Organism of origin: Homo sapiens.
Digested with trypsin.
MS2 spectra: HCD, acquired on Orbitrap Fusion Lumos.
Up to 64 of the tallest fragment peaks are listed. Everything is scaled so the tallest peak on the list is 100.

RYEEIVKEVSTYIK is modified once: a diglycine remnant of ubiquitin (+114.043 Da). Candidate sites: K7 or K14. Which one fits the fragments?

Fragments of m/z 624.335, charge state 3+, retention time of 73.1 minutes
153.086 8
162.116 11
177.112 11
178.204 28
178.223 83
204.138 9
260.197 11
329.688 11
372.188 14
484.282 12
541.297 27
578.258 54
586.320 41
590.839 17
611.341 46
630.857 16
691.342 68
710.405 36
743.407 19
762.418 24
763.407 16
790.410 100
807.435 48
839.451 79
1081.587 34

Checked against y5 at 611.341, y6 at 710.405 and y7 at 839.451: K7 fits, no fit for K14. The modification is assigned to K7: RYEEIVK(gg)EVSTYIK.

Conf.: secure, 99%
Peak assignments:
ion	m/z
y2	260.197
K(gg)E internal	372.188
y8^2+	541.297
b4	578.258
y5	611.341
b5	691.342
y6	710.405
a6	762.418
b6	790.410
y7	839.451
y8	1081.587